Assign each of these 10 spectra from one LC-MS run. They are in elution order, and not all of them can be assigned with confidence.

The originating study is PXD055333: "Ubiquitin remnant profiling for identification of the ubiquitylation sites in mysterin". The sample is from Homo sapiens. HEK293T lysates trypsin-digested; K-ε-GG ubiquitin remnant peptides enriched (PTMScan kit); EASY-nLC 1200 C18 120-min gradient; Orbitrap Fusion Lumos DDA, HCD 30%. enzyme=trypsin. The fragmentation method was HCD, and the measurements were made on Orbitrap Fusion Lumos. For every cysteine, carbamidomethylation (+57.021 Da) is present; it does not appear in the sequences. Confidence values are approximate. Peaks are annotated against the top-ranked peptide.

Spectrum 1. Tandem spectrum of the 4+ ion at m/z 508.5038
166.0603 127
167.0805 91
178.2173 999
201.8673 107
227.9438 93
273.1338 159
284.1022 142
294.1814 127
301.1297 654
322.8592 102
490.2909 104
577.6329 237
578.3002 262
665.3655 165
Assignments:
301.1297,b2+
577.6329,y14+++
665.3655,y4+
273.1338,a2+
294.1814,y2+
Peptide: YHPDKNKEPGAEEK(+114.04)FK
Match confidence: 0.50
Next best: YHPDK(+114.04)NKEPGAEEKFK (0.05)
Measured neutral mass: 2029.986 Da

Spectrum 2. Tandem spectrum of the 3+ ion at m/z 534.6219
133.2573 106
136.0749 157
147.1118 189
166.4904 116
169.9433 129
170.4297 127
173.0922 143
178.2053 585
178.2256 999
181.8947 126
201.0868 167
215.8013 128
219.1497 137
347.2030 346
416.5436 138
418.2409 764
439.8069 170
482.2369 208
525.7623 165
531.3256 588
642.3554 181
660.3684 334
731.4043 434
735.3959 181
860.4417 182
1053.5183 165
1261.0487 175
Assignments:
418.2409,y4+
531.3256,y5+
731.4043,y7+
347.2030,y3+
660.3684,y6+
860.4417,y8+
642.3554,y6-H2O+
201.0868,internal EA
1053.5183,b8-H2O+
173.0922,internal AT
Peptide: EK(+114.04)EKLEAELATAR
Match confidence: 0.60
Next best: EKEK(+114.04)LEAELATAR (0.35)
Measured neutral mass: 1600.844 Da

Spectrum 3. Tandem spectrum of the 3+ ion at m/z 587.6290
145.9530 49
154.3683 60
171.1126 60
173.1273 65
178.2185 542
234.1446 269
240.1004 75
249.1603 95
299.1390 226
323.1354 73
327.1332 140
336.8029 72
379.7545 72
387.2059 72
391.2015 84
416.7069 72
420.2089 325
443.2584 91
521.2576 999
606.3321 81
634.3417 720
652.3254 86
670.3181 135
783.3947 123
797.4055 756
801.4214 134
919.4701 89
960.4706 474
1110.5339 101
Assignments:
521.2576,y5+
797.4055,y7+
634.3417,y6+
960.4706,y8+
420.2089,y4+
234.1446,y2+
299.1390,internal YY-CO
327.1332,internal YY
670.3181,b5-H2O+
783.3947,b6-H2O+
Peptide: ETQK(+114.04)SIYYITGESK
Match confidence: 0.90
Next best: none close
Mods: a diglycine remnant of ubiquitin on K4; Measured neutral mass: 1759.865 Da; Residues whose order the peaks leave open: E1-I6, G11-E12, S13-K14

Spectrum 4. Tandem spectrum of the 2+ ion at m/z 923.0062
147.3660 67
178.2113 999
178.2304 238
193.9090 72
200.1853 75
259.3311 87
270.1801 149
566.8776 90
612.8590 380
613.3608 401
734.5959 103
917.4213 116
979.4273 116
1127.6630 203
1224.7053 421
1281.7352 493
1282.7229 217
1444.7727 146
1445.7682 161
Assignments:
1281.7352,y12+
1224.7053,y11+
613.3608,y11++ iso1
612.8590,y11++
1127.6630,y10+
1445.7682,y13+ iso1
270.1801,b3+
1444.7727,y13+
Peptide: GVLMYGPPGTGK(+114.04)TLLAR
Match confidence: 0.90
Next best: none close
Mods: a diglycine remnant of ubiquitin on K12; Measured neutral mass: 1843.998 Da; Residues whose order the peaks leave open: G1-L3, P8-R17

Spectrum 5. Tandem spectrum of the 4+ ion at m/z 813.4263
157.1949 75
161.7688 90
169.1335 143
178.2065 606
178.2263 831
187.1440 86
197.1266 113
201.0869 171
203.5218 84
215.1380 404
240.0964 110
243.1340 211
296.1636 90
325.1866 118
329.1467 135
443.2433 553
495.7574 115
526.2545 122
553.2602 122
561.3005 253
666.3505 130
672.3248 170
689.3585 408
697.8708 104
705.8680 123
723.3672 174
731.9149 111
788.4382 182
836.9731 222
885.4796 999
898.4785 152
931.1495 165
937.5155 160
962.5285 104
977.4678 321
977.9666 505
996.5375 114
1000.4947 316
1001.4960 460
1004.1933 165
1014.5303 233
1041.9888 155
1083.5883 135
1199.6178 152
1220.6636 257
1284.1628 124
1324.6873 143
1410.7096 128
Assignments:
885.4796,y8+
443.2433,y8++
689.3585,y6+
215.1380,a2+
561.3005,y5+
1014.5303,y9+
243.1340,b2+
788.4382,y7+
723.3672,b7-H2O+
672.3248,y6-NH3+
329.1467,internal AEQ
666.3505,b6-H2O+
1410.7096,y13+
1284.1628,y23++
705.8680,y13++
526.2545,internal PGELE
553.2602,b5-H2O+
325.1866,internal PVQ
296.1636,b3-H2O+
Peptide: ELAEQLGLSTGEKEK(+114.04)LPGELEPVQATQNK
Match confidence: 0.45
Next best: ELAEQLGLSTGEK(+114.04)EKLPGELEPVQATQNK (0.45)
Measured neutral mass: 3249.676 Da

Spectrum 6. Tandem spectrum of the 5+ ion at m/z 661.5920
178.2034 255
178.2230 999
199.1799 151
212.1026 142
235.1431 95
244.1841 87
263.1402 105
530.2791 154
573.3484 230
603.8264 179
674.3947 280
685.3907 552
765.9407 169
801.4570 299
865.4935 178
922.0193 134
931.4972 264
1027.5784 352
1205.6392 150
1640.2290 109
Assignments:
685.3907,y17+++
1027.5784,y17++
801.4570,y13++
865.4935,y14++
765.9407,y12++
199.1799,a2+
1205.6392,y9+
212.1026,internal PN
922.0193,y15++
Peptide: LLGKVTIAQGGVLPNIQAVLLPKKTESHHK(+114.04)
Match confidence: 0.25
Next best: LLGKVTIAQGGVLPNIQAVLLPKK(+114.04)TESHHK (0.20); LLGKVTIAQGGVLPNIQAVLLPK(+114.04)KTESHHK (0.10)
Measured neutral mass: 3302.924 Da

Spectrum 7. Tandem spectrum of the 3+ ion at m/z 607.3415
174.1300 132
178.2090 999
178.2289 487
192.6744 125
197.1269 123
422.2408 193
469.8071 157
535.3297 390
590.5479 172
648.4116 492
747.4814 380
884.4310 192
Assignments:
648.4116,y6+
535.3297,y5+
747.4814,y7+
422.2408,y4+
Peptide: FK(+114.04)AQQDQLVLIFAGK
Match confidence: 0.90
Next best: none close
Mods: a diglycine remnant of ubiquitin on K2; Measured neutral mass: 1819.003 Da; Residues whose order the peaks leave open: F1-L8, F12-K15

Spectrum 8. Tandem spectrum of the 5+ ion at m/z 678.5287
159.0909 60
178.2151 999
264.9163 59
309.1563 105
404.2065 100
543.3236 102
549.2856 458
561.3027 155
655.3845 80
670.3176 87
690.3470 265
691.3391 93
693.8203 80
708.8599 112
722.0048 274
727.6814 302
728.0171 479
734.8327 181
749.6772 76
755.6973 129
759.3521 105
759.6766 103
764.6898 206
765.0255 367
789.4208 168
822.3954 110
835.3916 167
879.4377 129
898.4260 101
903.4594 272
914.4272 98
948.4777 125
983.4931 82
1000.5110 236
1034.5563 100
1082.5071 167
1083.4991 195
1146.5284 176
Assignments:
549.2856,y9++
765.0255,b17+++ iso1
722.0048,b16+++
903.4594,y7+
690.3470,y5+
1000.5110,y8+
764.6898,b17+++
1146.5284,b17++
789.4208,y6+
1082.5071,b16++
835.3916,b6+
561.3027,y4+
948.4777,b7+
822.3954,b12++
309.1563,internal PPN
983.4931,y8-NH3+
159.0909,W immonium
Peptide: YDK(+114.04)SNILWDKEHIYDEQPPNVEEWVK
Match confidence: 0.90
Next best: none close
Mods: a diglycine remnant of ubiquitin on K3; Measured neutral mass: 3387.607 Da; Residues whose order the peaks leave open: Y1-I6, W8-H12, I13-E16, E23-K26

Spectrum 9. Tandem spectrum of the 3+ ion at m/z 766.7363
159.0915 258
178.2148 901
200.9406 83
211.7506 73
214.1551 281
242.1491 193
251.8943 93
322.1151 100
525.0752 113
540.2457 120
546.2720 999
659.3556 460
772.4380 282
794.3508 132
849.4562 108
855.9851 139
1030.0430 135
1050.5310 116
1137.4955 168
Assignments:
546.2720,y5+
659.3556,y6+
772.4380,y7+
214.1551,a2+
159.0915,W immonium
242.1491,b2+
1050.5310,b9-H2O+
Peptide: QIWQNLGLDDTK(+114.04)ILPGNMK
Match confidence: 0.60
Next best: none close
Measured neutral mass: 2297.187 Da

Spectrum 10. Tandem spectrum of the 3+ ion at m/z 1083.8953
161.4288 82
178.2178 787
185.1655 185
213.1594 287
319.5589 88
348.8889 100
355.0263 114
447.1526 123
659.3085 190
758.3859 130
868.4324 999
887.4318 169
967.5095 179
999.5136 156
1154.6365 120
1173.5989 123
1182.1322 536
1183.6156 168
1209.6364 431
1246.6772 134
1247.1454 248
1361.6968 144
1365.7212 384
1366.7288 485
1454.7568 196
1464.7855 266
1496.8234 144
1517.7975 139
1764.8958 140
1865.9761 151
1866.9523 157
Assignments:
868.4324,y7+
1182.1322,y22++
1366.7288,y11+ iso1
1209.6364,y9+
1365.7212,y11+
213.1594,b2+
1464.7855,y12+
659.3085,b6+
185.1655,a2+
967.5095,y8+
887.4318,b8+
1866.9523,b19-H2O+
1865.9761,y17+
758.3859,b7+
447.1526,internal MGEE
1173.5989,y22-NH3++
Peptide: VIMGEEVEPVGLMTGSGVVGVK(+114.04)VPQFSFSR
Match confidence: 0.90
Next best: none close
Mods: a diglycine remnant of ubiquitin on K22; Measured neutral mass: 3248.664 Da; Residues whose order the peaks leave open: V1-I2, M3-E6, P9-M13, T14-V18, G20-V21, P24-R30